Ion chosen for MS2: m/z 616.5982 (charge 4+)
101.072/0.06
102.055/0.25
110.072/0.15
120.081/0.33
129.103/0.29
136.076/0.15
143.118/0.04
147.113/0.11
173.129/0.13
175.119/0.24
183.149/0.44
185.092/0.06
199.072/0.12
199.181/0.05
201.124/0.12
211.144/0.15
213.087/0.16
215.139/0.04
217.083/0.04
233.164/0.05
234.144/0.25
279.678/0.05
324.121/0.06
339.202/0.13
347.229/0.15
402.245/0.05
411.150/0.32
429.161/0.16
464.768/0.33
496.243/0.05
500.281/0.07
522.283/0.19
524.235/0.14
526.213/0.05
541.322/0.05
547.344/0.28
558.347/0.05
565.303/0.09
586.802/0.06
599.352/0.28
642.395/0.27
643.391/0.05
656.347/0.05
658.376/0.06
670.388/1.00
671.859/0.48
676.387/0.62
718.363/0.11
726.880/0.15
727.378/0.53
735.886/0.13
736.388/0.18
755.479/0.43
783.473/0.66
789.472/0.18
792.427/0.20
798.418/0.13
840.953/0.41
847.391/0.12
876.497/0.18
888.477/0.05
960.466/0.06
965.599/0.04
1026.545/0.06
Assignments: 175.119 = y(1); 402.245 = y(3); 558.347 = y(4); 279.678 = y(4)^2; 464.768 = y(8)^2; 522.283 = y(9)^2; 586.802 = y(10)^2; 671.859 = y(12)^2; 735.886 = y(13)^2; 792.427 = y(14)^2; 840.953 = y(15)^2; 500.281 = b(4); 599.352 = b(5); 670.388 = b(6); 783.473 = b(7); 541.322 = y(4)-17; 656.347 = y(5)-17; 727.378 = y(6)-17; 798.418 = y(7)-17; 1026.545 = y(9)-17; 726.880 = y(13)-18^2; 642.395 = a(6); 755.479 = a(7); 173.129 = internal TV-28; 183.149 = internal LP-28; 201.124 = internal TV; 211.144 = internal LP; 339.202 = internal PLQ; 101.072 = immonium Q; 102.055 = immonium E; 736.388 = y(13)^2 13C
Best match: RLETVALPLQGLEDLAADRINR
Confidence in the match: almost certain
Also possible: none found
Mods: none; Chemical formula: C106H183N33O34; Monoisotopic mass: 2462.3605 Da; Cleavages seen: 13 of 21; Protein: Microtubule-actin cross-linking factor 1, isoforms 1/2/3/4/5 (MACF1, Q9UPN3); Protein's organism: Homo sapiens

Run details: The biological source of the sample is Homo sapiens. Experimental condition: material: primary fibroblasts; treatment: untreated control; extract: nuclear protein fraction; method: LC-MS/MS Q Exactive, data-dependent, label-free. Protease: trypsin. Fragmentation technique: HCD.